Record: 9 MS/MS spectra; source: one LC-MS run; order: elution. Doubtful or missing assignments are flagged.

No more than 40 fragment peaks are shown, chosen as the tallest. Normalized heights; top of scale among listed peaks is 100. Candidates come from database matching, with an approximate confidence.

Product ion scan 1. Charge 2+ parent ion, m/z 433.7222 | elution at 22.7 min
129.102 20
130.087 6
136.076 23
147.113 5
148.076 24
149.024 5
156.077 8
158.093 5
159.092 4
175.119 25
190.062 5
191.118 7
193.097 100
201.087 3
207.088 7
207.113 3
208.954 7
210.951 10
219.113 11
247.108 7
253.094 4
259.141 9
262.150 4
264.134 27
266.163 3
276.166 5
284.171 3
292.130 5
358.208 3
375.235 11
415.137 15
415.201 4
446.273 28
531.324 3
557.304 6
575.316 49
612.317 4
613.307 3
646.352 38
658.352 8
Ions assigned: none
Assignment: not identified

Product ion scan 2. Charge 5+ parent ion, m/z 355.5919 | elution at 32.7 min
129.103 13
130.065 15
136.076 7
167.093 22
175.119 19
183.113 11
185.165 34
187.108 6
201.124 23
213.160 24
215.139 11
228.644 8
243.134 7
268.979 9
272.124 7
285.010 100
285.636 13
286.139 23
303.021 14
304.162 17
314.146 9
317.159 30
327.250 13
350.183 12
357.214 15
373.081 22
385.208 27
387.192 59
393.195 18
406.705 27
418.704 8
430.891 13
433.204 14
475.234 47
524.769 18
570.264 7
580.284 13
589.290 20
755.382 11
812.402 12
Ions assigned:
m/z 175.119: y1+
m/z 185.165: a2+
m/z 213.160: b2+
m/z 215.139: internal-IE-CO
m/z 243.134: internal-IE
m/z 272.124: internal-GDV
m/z 285.636: y4++
m/z 286.139: internal-LGD
m/z 304.162: y2+
m/z 317.159: y7+++
m/z 350.183: y8+++
m/z 357.214: a4+
m/z 385.208: b4+
m/z 393.195: y9+++
m/z 406.705: y6++
m/z 430.891: y10+++
m/z 433.204: y3+
m/z 475.234: y7++
m/z 524.769: y8++
m/z 570.264: y4+
m/z 580.284: y9-H2O++
m/z 589.290: y9++
m/z 755.382: y5+
m/z 812.402: y6+
Assignment: VLGDVIEVHGK[Carbamidomethyl]HEER 70%

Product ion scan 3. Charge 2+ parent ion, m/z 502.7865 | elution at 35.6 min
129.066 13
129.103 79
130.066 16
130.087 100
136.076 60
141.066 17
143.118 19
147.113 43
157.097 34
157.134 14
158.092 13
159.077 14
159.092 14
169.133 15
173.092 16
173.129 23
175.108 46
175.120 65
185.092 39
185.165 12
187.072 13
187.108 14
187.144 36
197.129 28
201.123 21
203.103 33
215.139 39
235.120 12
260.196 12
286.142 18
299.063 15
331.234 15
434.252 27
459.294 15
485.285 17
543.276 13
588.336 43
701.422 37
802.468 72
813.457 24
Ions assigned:
m/z 129.103: y1-H2O+
m/z 130.087: y1-NH3+
m/z 147.113: y1+
m/z 175.108: a2+
m/z 185.092: b2-H2O+
m/z 187.144: internal-TL-CO
m/z 197.129: internal-TL-H2O
m/z 203.103: b2+
m/z 215.139: internal-TL
m/z 260.196: y2+
m/z 286.142: b3-H2O+
m/z 331.234: y3+
m/z 459.294: y4+
m/z 588.336: y5+
m/z 701.422: y6+
m/z 802.468: y7+
Assignment: TTTLEQAIK 99%
Error: +3.5 ppm; Explained intensity: 57%; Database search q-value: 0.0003; Protein match: Filensin (BFSP1, Q12934); Taxon: Homo sapiens

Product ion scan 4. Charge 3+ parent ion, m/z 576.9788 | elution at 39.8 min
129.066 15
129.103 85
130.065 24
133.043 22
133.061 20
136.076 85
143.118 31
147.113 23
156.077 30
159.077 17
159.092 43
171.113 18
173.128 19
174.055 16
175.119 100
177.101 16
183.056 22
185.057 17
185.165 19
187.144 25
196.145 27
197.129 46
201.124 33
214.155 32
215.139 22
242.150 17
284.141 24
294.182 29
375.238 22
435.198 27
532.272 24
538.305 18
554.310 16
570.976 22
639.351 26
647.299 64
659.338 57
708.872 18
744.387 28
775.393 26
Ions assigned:
m/z 175.119: y1+
m/z 214.155: a2+
m/z 242.150: b2+
m/z 532.272: y4+
m/z 570.976: p-H2O+++
m/z 647.299: y5+
m/z 659.338: y11++
m/z 708.872: y12++
m/z 744.387: y13++
m/z 775.393: y6+
Assignment: QLAVAQ[Deamidated]QTLKN[Deamidated]ELDR 50% / QLAVAQQ[Deamidated]TLKN[Deamidated]ELDR 45%
Positional isomers that this scan does not fully resolve.
Protein match: Filensin (BFSP1, Q12934); Taxon: Homo sapiens

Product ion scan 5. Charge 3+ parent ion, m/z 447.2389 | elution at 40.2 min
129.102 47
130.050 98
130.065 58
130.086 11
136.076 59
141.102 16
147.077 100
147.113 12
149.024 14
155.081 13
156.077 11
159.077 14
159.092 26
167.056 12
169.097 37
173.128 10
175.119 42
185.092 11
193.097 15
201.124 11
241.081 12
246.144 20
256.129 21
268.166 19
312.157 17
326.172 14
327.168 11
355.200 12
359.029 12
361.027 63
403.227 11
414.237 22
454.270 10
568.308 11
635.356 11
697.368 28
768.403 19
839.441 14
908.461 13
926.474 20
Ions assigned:
m/z 130.050: y1-NH3+
m/z 147.077: y1+
m/z 159.092: W immonium
m/z 246.144: y2+
m/z 256.129: internal-ASP
m/z 268.166: internal-PAV
m/z 326.172: internal-PID
m/z 327.168: internal-AASP
m/z 355.200: internal-SPAV
m/z 414.237: y4+
m/z 454.270: b4+
m/z 697.368: b6+
m/z 768.403: b7+
m/z 839.441: b8+
m/z 908.461: b9-H2O+
m/z 926.474: b9+
Assignment: KPIDWGAASPAVQ 99%
Error: +1.2 ppm; Explained intensity: 46%; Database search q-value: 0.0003; Protein match: Gamma-crystallin S (CRYGS, P22914); Taxon: Homo sapiens

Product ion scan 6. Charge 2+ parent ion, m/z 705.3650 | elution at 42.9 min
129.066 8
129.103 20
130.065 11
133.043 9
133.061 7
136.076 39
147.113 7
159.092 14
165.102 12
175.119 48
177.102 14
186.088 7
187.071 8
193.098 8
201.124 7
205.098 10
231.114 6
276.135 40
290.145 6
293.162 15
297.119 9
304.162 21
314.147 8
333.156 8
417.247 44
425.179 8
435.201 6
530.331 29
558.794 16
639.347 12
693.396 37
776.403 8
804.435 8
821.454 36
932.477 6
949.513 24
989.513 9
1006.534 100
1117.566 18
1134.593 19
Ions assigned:
m/z 129.066: b2+
m/z 136.076: Y immonium
m/z 175.119: y1+
m/z 177.102: internal-GF-CO
m/z 186.088: internal-QG
m/z 205.098: internal-GF
m/z 276.135: b3+
m/z 304.162: y2+
m/z 314.147: internal-QGQ
m/z 333.156: internal-GFQ
m/z 417.247: y3+
m/z 530.331: y4+
m/z 558.794: y9-H2O++
m/z 693.396: y5+
m/z 804.435: y6-NH3+
m/z 821.454: y6+
m/z 932.477: y7-NH3+
m/z 949.513: y7+
m/z 989.513: y8-NH3+
m/z 1006.534: y8+
m/z 1117.566: y9-NH3+
m/z 1134.593: y9+
Assignment: AGFQGQQYILER 99%
Error: +3.9 ppm; Explained intensity: 76%; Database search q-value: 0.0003; Protein match: Beta-crystallin A4 (CRYBA4, P53673); Taxon: Homo sapiens

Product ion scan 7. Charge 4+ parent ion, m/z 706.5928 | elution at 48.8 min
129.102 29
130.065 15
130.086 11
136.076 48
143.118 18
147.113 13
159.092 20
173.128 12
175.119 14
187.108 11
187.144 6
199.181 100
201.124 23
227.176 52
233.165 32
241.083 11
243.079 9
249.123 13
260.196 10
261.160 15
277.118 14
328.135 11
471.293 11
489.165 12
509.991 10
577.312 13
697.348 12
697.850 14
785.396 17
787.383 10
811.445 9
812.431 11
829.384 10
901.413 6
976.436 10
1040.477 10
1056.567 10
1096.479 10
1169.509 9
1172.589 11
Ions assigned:
m/z 129.102: y1-H2O+
m/z 130.086: y1-NH3+
m/z 147.113: y1+
m/z 199.181: a2+
m/z 227.176: b2+
m/z 260.196: y2+
m/z 471.293: y4+
m/z 785.396: y7+
Assignment: IIIFEQEN[Deamidated]FQGHSHELN[Deamidated]GPC[Carbamidomethyl]PNLK 35% / IIIFEQENFQ[Deamidated]GHSHELN[Deamidated]GPC[Carbamidomethyl]PNLK 20% / IIIFEQ[Deamidated]ENFQGHSHELN[Deamidated]GPC[Carbamidomethyl]PNLK 10% / IIIFEQENFQGHSHELN[Deamidated]GPC[Carbamidomethyl]PNLK at M+1 5%

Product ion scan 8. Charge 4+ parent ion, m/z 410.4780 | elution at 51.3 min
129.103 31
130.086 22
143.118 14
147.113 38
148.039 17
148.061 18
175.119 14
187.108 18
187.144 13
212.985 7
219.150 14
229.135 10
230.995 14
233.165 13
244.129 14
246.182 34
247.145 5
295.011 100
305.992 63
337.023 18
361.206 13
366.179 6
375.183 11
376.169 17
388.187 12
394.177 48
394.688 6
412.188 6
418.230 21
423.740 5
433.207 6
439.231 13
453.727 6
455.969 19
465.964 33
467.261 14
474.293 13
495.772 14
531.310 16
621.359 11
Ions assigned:
m/z 129.103: y1-H2O+
m/z 130.086: y1-NH3+
m/z 147.113: y1+
m/z 229.135: y4-NH3++
m/z 246.182: y2+
m/z 361.206: y3+
m/z 394.688: b6-H2O++
m/z 474.293: y4+
m/z 621.359: y5+
Assignment: [Carbamidomethyl]-SDRDKFVIFLDVK 20% / SDRDK[Carbamidomethyl]FVIFLDVK 5%
Positional isomers that this scan does not fully resolve.

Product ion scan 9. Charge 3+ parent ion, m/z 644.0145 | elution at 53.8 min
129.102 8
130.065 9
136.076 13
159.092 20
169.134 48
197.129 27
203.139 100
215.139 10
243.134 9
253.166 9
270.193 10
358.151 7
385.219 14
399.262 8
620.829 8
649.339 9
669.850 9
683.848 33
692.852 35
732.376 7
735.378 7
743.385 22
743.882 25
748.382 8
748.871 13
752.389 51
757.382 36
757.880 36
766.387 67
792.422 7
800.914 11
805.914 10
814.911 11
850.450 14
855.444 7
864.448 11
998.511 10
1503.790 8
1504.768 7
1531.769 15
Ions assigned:
m/z 169.134: a2+
m/z 197.129: b2+
m/z 243.134: y2-H2O+
Assignment: PVLVNEGKKGFTDPSVEI at M+1 20% / DPSAVAKHFVALSTNTTK[Carbamyl] 10%

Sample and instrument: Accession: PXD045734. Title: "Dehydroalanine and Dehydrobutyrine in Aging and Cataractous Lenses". Source species: Homo sapiens. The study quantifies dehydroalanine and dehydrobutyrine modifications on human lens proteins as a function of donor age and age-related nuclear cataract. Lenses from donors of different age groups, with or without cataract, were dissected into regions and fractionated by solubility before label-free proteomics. Conditions of this sample: material: lens fiber cells; extract: urea-insoluble fraction; lens region: outer nucleus. The protein sample was treated with trypsin for digestion. Instrument and fragmentation method: Q Exactive, HCD.